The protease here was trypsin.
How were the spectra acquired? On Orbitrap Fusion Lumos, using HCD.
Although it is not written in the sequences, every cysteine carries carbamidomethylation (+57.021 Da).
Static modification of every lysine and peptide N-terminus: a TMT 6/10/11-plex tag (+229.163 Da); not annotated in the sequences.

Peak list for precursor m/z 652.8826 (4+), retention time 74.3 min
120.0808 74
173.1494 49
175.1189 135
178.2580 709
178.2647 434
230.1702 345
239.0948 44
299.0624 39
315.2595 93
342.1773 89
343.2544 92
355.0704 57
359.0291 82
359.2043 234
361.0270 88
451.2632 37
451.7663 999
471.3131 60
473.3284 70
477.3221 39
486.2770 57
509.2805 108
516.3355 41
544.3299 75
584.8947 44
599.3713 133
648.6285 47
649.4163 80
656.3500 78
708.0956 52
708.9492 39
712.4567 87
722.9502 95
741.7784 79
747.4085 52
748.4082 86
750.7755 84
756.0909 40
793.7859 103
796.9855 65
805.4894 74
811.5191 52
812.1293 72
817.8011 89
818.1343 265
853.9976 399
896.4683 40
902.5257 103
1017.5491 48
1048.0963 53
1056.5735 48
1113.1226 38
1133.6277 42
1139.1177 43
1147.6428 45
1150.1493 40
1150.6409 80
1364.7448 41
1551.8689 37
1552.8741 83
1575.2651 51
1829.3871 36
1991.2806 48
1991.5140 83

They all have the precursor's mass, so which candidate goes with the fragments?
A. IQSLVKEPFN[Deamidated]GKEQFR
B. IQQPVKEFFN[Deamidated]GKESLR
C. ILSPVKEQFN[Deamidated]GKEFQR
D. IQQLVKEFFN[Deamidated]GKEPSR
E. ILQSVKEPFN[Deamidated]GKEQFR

D
Matched b and y ions by option: 6 for A, 7 for B, 5 for C, 20 for D and 5 for E.

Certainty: 99%
Fragment ions:
Imm-F	120.0808
y1	175.1189
cleaved tag	230.1702
a1	315.2595
y3-NH3	342.1773
b1	343.2544
y3	359.2043
y6++	451.7663
b2	471.3131
y7++	509.2805
int GKE	544.3299
b6++	584.8947
b3	599.3713
p-NH3++++	648.6285
b7++	649.4163
y9++	656.3500
b4	712.4567
b8++	722.9502
b13+++	750.7755
y15+++	756.0909
b5	811.5191
b15+++	812.1293
b10++	853.9976
y6	902.5257
y7	1017.5491
y15++	1133.6277